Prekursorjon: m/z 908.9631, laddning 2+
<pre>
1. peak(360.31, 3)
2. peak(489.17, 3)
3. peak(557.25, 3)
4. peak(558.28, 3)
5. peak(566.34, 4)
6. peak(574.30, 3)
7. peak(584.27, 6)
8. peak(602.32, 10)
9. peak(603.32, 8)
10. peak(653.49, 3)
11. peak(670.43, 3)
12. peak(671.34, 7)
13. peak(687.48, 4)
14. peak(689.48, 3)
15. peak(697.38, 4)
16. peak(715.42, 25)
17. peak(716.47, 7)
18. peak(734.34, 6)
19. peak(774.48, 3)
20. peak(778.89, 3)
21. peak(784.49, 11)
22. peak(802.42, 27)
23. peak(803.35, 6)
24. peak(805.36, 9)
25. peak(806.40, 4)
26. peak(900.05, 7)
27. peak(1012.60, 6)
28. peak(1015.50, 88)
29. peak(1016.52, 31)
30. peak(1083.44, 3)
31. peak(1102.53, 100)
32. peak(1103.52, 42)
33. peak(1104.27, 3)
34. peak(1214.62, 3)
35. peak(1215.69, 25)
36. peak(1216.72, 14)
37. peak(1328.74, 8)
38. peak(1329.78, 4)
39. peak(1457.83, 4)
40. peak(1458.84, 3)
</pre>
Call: MEVELLSPIAMEEGLR - 0.99
Modifications: none; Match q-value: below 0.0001; Measured neutral mass: 1815.912 Da; Order taken from the database: M1-E2, P8-I9, E12-R16
Ions assigned: {"360.31": "b3", "489.17": "b4", "574.30": "a5", "584.27": "b5-H2O", "602.32": "b5", "603.32": "y5", "687.48": "a6", "697.38": "b6-H2O", "715.42": "b6", "716.47": "b6 M+1", "734.34": "y6", "774.48": "a7", "778.89": "y14++", "784.49": "b7-H2O", "802.42": "b7", "803.35": "b7 M+1", "805.36": "y7", "806.40": "y7 M+1", "900.05": "precursor-H2O++", "1012.60": "b9", "1015.50": "y9", "1016.52": "y9 M+1", "1083.44": "b10", "1102.53": "y10", "1103.52": "y10 M+1", "1214.62": "b11", "1215.69": "y11", "1216.72": "y11 M+1", "1328.74": "y12", "1329.78": "y12 M+1", "1457.83": "y13", "1458.84": "y13 M+1"}

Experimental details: The study's record names Bathymodiolus thermophilus and Bathymodiolus azoricus. Conditions of this sample: material: gill tissue. Digest: trypsin. Fragment m/z values are accurate only to about 0.5.